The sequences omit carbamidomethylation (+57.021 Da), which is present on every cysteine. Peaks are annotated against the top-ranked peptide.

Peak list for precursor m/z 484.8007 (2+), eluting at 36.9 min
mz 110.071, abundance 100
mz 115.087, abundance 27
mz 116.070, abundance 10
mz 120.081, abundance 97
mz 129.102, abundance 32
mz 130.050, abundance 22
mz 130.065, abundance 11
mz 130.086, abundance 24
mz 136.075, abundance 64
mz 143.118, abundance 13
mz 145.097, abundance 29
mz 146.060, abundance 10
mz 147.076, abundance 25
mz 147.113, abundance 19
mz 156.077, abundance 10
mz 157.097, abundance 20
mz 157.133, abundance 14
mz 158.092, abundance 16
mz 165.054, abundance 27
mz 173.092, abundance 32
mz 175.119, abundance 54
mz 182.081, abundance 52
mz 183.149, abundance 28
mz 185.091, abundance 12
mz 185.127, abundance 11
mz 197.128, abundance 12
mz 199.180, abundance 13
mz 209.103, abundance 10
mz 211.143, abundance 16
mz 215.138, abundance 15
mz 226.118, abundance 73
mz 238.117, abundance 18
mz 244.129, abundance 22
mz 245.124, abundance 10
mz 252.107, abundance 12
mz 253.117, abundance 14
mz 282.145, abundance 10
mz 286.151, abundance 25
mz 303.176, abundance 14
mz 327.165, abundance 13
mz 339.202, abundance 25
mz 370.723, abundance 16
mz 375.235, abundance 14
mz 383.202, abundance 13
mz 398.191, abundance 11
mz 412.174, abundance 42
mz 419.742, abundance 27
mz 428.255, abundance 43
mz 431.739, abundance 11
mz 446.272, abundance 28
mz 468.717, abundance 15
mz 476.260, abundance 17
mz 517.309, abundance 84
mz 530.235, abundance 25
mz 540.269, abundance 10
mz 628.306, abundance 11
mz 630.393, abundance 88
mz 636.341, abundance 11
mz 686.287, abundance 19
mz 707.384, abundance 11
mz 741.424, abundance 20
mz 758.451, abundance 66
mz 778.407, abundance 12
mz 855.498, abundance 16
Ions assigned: y6 (630.393), y5 (517.309), y7 (758.451), y1 (175.119), y8^2 (428.255), y4 (446.272), a2 (183.149), y8-NH3^2 (419.742), b3 (339.202), y7-NH3 (741.424), y1-NH3 (158.092), b2 (211.143), y7-H2O^2 (370.723), y8 (855.498), y3 (375.235), y2-NH3 (245.124)
Proposed sequence: LPQIAALSR - confident
Monoisotopic mass: 967.5815 Da | Explained intensity: 33% | Bonds covered: 7 of 8 | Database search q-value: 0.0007 | Precursor neutral mass: 967.587 Da | Order not shown by the fragments: L7-S8

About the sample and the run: The sample was digested using trypsin. Spectra were recorded on Q Exactive using HCD fragmentation.